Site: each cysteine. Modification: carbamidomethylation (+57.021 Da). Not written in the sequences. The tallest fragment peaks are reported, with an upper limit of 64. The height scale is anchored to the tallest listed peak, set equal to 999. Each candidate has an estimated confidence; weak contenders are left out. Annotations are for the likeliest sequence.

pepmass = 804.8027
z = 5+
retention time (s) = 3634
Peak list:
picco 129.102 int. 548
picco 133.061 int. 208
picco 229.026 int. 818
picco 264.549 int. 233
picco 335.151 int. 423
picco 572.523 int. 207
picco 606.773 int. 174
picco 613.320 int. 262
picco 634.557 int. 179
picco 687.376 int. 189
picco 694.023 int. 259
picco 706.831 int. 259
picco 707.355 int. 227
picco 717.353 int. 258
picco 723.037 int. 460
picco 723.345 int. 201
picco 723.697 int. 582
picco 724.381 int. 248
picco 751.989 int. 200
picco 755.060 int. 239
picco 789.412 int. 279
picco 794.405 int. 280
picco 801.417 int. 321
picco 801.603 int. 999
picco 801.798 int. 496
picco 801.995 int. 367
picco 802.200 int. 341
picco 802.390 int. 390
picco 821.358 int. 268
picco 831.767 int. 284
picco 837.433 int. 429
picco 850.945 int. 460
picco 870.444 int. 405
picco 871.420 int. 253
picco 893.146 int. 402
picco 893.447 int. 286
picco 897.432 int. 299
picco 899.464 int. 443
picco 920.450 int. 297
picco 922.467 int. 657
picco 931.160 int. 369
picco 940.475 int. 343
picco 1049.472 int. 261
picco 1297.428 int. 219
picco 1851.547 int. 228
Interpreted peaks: 335.151 [y2]; 821.358 [y6]; 1049.472 [y8]; 606.773 [y9++]; 706.831 [y11++]; 687.376 [b6]; 802.390 [b7]; 794.405 [b14++]; 850.945 [b15++]; 613.320 [b16+++]; 694.023 [b18+++]; 723.037 [b19+++]
Assignment: KRATTEDRNTALETLHQNSITQVSIYEVDKQDCR
ID confidence: fairly confident, 90%
PTMs: only the fixed ones
Calculated monoisotopic mass: 4018.9767 Da
Mass error: +0.1 ppm
Bonds covered: 12 of 33
Protein match: Actin-related protein 2/3 complex subunit 1A (ARPC1A, Q92747)
Position in protein: 308-341
Taxon: Homo sapiens
Neutral mass: 4018.977 Da

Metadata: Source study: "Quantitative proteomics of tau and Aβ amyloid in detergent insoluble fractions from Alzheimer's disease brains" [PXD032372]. Taxon: Homo sapiens. Conditions of this sample: material: frontal cortex; clinical group: Alzheimer's disease. Proteins were proteolysed with Lys-N. MS instrument: Orbitrap Eclipse | fragmentation: HCD.